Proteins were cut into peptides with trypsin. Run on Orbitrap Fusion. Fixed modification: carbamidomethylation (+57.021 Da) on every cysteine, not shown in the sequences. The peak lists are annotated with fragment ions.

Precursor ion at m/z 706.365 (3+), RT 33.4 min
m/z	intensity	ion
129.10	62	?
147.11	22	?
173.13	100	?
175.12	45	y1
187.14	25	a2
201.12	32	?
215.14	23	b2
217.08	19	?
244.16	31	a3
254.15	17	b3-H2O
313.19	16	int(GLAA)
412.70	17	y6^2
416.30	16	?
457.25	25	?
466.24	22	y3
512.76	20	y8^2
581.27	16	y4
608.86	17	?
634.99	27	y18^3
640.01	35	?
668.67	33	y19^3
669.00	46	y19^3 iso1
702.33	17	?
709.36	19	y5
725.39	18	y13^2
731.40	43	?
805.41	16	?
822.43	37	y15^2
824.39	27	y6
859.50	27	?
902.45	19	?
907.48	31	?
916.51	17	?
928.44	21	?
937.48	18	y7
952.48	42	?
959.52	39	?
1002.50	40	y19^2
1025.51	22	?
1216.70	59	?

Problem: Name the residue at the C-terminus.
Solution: R = arginine.

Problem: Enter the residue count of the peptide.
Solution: A total of 20 residues.

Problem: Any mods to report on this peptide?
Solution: None.

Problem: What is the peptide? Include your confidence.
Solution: ITGAMGHGLAALSLDKDYQR
Posterior probability: 99%